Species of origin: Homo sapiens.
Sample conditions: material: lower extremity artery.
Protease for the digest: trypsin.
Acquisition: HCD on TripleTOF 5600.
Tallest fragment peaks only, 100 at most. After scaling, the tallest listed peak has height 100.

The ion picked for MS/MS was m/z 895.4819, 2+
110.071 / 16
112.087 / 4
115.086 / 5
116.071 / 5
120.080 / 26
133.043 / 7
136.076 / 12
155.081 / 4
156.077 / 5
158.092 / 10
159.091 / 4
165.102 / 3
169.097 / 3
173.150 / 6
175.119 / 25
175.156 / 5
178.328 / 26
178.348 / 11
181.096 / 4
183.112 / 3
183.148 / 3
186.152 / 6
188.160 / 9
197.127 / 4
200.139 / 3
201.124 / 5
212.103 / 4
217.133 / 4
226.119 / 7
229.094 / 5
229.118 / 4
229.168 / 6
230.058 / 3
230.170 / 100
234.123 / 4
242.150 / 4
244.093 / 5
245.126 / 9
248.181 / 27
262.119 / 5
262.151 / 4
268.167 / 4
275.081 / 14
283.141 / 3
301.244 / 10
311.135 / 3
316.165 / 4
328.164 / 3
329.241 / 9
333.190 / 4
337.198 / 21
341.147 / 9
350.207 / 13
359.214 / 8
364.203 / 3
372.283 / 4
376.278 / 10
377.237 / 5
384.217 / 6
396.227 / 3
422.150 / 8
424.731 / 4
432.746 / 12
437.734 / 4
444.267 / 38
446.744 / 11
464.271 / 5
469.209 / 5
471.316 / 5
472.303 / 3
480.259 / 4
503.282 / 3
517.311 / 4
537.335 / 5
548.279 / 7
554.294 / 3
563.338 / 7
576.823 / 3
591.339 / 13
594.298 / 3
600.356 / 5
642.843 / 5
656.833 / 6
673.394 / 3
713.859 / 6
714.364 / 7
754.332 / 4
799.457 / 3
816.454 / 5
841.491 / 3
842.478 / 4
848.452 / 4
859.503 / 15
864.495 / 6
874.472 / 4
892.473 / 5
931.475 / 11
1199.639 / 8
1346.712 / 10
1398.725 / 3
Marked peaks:
175.119,y1 +R
333.190,y3 +TG
517.311,y5 +AL
859.503,y8 +QLT
1199.639,y11 +PQD
1346.712,y12 +F
329.241,b1 +(tmt)-V
444.267,b2 +D
591.339,b3 +F
816.454,b5 +PQ
931.475,b6 +D
158.092,y1-NH3
316.165,y3-NH3
841.491,y8-H2O
842.478,y8-NH3
301.244,a1
563.338,a3
341.147,internal PQD
469.209,internal PQDQ
112.087,imm R-NH3
120.080,imm F
230.170,intact tag
What it could be:
- (tmt)-VDFPQDQLTALTGR | 0.90
Modifications: a TMT 6/10/11-plex tag on the N-terminus
Chemical formula: C76[13C]4H129N20[15N]O25
Mass error: -4.5 ppm
Bonds covered: 8 of 13
Taxon: Homo sapiens
Precursor neutral mass: 1788.949 Da